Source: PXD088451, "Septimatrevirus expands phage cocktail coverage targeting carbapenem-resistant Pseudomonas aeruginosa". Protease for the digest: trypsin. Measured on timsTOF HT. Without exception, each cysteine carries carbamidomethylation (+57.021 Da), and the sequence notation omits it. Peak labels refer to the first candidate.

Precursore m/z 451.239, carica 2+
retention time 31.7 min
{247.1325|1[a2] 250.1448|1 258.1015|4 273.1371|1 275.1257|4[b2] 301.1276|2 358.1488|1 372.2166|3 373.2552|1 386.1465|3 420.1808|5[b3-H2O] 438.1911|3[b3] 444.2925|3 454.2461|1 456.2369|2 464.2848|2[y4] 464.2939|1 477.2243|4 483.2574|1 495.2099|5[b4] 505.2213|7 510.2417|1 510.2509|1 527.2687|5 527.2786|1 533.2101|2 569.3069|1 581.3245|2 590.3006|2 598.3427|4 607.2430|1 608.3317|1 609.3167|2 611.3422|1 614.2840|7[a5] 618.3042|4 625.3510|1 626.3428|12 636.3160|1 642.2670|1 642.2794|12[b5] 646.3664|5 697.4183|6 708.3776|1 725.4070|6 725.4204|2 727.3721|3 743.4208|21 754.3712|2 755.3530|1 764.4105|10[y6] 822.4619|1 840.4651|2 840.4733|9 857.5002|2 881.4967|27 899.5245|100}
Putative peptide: HHYGFIK
Confidence in the match: very likely, 90%
Runners-up: nothing close
Formula: C44H60N12O9; Calculated mass: 900.4606 Da; Bonds covered: 5 of 6; From protein: Uncharacterized protein (A0A6M4B9T0); Order taken from the database: I6-K7